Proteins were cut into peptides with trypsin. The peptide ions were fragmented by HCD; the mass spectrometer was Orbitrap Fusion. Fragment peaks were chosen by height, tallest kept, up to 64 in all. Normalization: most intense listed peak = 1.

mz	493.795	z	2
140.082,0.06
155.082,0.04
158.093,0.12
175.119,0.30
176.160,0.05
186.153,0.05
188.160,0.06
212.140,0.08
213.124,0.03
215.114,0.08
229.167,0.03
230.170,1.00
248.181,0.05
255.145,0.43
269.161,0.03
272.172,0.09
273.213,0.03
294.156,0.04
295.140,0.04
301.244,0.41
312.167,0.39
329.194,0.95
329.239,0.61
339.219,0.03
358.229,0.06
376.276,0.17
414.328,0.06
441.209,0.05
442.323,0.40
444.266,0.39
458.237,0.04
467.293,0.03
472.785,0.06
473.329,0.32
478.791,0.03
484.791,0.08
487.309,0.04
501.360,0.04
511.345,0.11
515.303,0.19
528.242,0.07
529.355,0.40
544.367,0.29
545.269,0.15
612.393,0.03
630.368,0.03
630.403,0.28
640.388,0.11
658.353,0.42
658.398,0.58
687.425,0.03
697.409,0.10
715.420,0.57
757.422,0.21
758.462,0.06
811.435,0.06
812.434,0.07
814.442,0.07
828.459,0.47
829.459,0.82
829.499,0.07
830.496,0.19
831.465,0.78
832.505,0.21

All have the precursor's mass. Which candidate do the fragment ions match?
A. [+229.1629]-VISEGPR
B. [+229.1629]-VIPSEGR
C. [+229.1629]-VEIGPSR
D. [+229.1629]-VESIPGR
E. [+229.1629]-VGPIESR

Answer: A

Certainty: 99%
Labelled peaks:
| m/z | ion |
|---|---|
| 155.082 | GP internal |
| 158.093 | y1-17 |
| 175.119 | y1 |
| 230.170 | tag ion |
| 255.145 | y2-17 |
| 272.172 | y2 |
| 301.244 | a1 |
| 312.167 | y3-17 |
| 329.194 | y3 |
| 329.239 | b1 |
| 414.328 | a2 |
| 441.209 | y4-17 |
| 442.323 | b2 |
| 458.237 | y4 |
| 484.791 | p-18^2 |
| 501.360 | a3 |
| 511.345 | b3-18 |
| 528.242 | y5-17 |
| 529.355 | b3 |
| 545.269 | y5 |
| 630.403 | a4 |
| 640.388 | b4-18 |
| 658.353 | y6 |
| 658.398 | b4 |
| 687.425 | a5 |
| 697.409 | b5-18 |
| 715.420 | b5 |